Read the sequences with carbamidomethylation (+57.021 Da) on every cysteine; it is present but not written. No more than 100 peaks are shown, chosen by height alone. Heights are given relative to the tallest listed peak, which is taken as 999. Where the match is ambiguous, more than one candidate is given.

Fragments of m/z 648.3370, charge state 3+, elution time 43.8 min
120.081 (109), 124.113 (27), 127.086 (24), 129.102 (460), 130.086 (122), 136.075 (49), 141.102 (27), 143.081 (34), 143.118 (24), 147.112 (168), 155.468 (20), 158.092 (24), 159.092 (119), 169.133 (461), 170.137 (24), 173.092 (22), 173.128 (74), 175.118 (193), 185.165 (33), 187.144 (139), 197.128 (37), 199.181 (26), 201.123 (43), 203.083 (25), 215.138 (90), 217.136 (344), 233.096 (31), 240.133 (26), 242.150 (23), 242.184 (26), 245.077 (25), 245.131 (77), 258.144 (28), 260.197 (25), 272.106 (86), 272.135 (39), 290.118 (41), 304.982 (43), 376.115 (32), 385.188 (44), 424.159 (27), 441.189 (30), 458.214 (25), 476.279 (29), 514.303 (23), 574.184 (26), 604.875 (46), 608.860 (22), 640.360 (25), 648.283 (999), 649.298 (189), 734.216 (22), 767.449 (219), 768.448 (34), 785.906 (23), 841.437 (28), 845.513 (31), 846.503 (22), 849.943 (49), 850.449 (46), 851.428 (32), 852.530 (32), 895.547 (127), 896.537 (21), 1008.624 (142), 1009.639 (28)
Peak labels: y1 at 147.11; y7 at 767.45; y8 at 895.55; y9 at 1008.62; y11(2+) at 604.88; y15(2+) at 849.94; b2 at 245.13; y1-18 at 129.10; y1-17 at 130.09; y2-17 at 201.12; y15-17(2+) at 841.44; a2 at 217.14; int(MED) at 376.12; y7+i at 768.45; y15(2+)+i at 850.45
Top candidate: LMEDMDTVIKPRPQAAK
Probability: 0.90
Other contenders: none found
PTMs: none; Molecular formula: C83H143N23O26S2; Monoisotopic mass: 1942.0016 Da; Error: -6.4 ppm; Share of listed intensity explained: 35%; Backbone bonds with an ion: 6 of 16; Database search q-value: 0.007; Source protein: Calmodulin-regulated spectrin-associated protein 2 (Camsap2, Q8C1B1); Protein's organism: Mus musculus

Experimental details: The sample analysed here came from Mus musculus. Sample conditions: material: male germ cells; fraction: fraction 4. Proteolysis: trypsin. Acquisition details: instrument Q Exactive HF, fragmentation HCD.